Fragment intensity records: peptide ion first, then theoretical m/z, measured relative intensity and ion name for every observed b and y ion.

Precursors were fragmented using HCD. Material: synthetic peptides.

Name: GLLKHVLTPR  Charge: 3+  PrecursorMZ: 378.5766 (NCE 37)
171.11 12 b2
175.12 35 y1
272.17 35 y2
275.18 3 b5++
284.20 3 b3
361.72 48 y6++
373.22 34 y3
412.29 1 b4
425.77 6 y7++
482.31 1 y8++
486.30 100 y4
549.35 6 b5
585.37 92 y5
648.42 6 b6
722.43 46 y6
850.53 3 y7

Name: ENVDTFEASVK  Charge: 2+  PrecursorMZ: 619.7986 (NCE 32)
147.11 23 y1
244.09 52 b2
246.18 10 y2
333.21 21 y3
343.16 4 b3
404.25 22 y4
533.29 27 y5
680.36 38 y6
781.41 58 y7
896.44 100 y8
995.50 36 y9
1109.55 3 y10

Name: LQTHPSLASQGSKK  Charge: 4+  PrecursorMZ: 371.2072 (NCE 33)
147.11 36 y1
210.13 6 y4++
242.15 15 b2
275.21 20 y2
317.68 9 y6++
332.67 10 b6++
353.20 7 y7++
362.24 16 y3
419.26 100 y4
480.26 5 b4
501.78 22 y10++
547.32 16 y5
634.35 57 y6
664.34 18 b6
705.39 41 y7
777.43 8 b7
818.47 15 y8
848.46 6 b8
905.51 18 y9
1002.56 10 y10

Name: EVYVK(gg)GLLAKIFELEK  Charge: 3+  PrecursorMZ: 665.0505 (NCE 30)
147.11 9 y1
229.12 24 b2
276.16 7 y2
389.24 7 y3
389.72 2 y6++
392.18 6 b3
453.77 6 y7++
489.29 8 y8++
491.25 2 b4
518.28 5 y4
545.83 7 y9++
602.37 4 y10++
630.88 48 y11++
665.35 16 y5
751.95 100 y12++
778.43 18 y6
801.48 51 y13++
859.50 4 b14++
883.02 100 y14++
906.53 10 y7
932.55 3 y15++
977.57 11 y8
1090.65 6 y9
1203.73 2 y10
1260.76 9 y11

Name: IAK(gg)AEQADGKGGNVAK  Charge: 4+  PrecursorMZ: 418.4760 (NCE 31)
147.11 41 y1
185.13 28 b2
214.14 4 b3++
218.15 31 y2
306.17 1 y10+++
314.18 27 b5++
317.22 6 y3
337.20 10 y7++
365.71 88 y8++
378.21 2 b6++
395.21 2 b11+++
414.21 6 b12+++
423.23 50 y9++
427.27 14 b3
431.26 2 y4
458.75 63 y10++
485.25 2 b14+++
488.28 8 y5
496.26 19 y14+++
498.30 7 b4
519.94 19 y15+++
522.78 20 y11++
545.30 100 y6
587.30 24 y12++
620.82 2 b12++
622.82 92 y13++
627.35 10 b5
673.40 6 y7
677.84 4 b13++
730.42 21 y8
743.88 3 y14++
755.40 3 b6
845.45 17 y9
916.48 13 y10
1044.54 3 y11
1173.59 1 y12
1244.62 2 y13

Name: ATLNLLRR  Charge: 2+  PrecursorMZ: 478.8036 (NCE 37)
173.09 35 b2
175.12 100 y1
279.20 5 y4++
331.22 4 y2
336.22 9 y5++
392.76 37 y6++
400.22 12 b4
443.29 36 y7++
444.30 11 y3
513.30 8 b5
557.39 9 y4
671.43 18 y5
782.49 21 b7
784.52 10 y6

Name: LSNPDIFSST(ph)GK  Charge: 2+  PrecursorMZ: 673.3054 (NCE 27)
147.11 6 y1
201.12 20 b2
204.13 3 y2
315.17 14 b3
516.23 37 y9++
527.25 6 b5
559.21 12 y5
573.25 33 y10++
640.33 4 b6
706.28 28 y6
819.36 13 y7
1031.44 100 y9
1145.49 16 y10
1232.52 11 y11

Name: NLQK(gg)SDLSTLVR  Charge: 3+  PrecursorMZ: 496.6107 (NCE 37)
175.12 31 y1
228.13 12 b2
244.66 1 y4++
274.19 17 y2
356.19 7 b3
387.27 29 y3
488.32 48 y4
566.82 2 y9++
575.35 100 y5
598.33 2 b4
688.44 30 y6
800.39 3 b6
803.46 18 y7
890.49 34 y8
1132.63 3 y9

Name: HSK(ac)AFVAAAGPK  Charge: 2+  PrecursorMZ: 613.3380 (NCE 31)
147.11 8 y1
225.10 100 b2
244.17 62 y2
301.19 71 y3
356.69 5 b6++
372.22 39 y4
392.21 9 b7++
395.20 24 b3
427.73 7 b8++
443.26 28 y5
463.25 2 b9++
466.24 23 b4
501.29 3 y10++
514.30 35 y6
544.81 6 y11++
712.38 15 b6
760.44 42 y8
783.41 16 b7
831.47 72 y9
854.45 14 b8
925.49 11 b9
982.51 17 b10
1001.58 69 y10
1088.61 91 y11

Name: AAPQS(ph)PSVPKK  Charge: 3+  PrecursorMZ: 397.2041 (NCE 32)
143.08 31 b2
147.11 22 y1
186.63 13 y3++
275.21 13 y2
328.21 7 y6++
372.26 100 y3
471.33 8 y4
524.27 9 y9++
558.36 6 y5
655.41 18 y6
822.41 3 y7

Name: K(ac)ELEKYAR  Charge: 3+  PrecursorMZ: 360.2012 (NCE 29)
175.12 24 y1
205.11 6 y3++
246.16 50 y2
269.16 11 y4++
300.16 31 b2
333.68 3 y5++
390.22 15 y6++
409.22 100 y3
413.24 19 b3
454.75 12 y7++
537.31 32 y4
542.28 3 b4
666.36 23 y5
779.44 2 y6

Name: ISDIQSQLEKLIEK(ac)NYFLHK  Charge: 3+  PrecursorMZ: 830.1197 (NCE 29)
147.11 17 y1
201.12 39 b2
284.17 10 y2
316.15 58 b3
429.23 8 b4
544.32 14 y4
858.99 22 y13++
923.02 11 y14++
966.53 97 y15++
991.54 10 y7
1030.56 77 y16++
1087.10 22 y17++
1120.58 37 y8
1144.62 56 y18++
1188.13 100 y19++
1233.66 19 y9

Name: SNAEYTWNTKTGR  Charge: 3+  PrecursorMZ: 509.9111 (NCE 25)
202.08 35 b2
232.14 1 y2
273.12 11 b3
333.19 3 y3
338.69 3 y6++
402.16 3 b4
431.73 13 y7++
461.28 2 y4
482.25 35 y8++
562.33 4 y5
563.79 100 y9++
628.31 45 y10++
663.83 86 y11++
676.37 6 y6
720.85 3 y12++
862.45 5 y7
963.50 3 y8

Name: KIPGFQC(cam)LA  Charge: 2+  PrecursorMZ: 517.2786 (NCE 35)
203.14 36 y2
242.19 79 b2
336.20 29 b6++
339.24 4 b3
363.17 18 y3
396.26 7 b4
416.21 36 b7++
472.75 7 b8++
491.23 7 y4
543.33 14 b5
671.39 25 b6
792.37 100 y7
831.42 54 b7
944.50 4 b8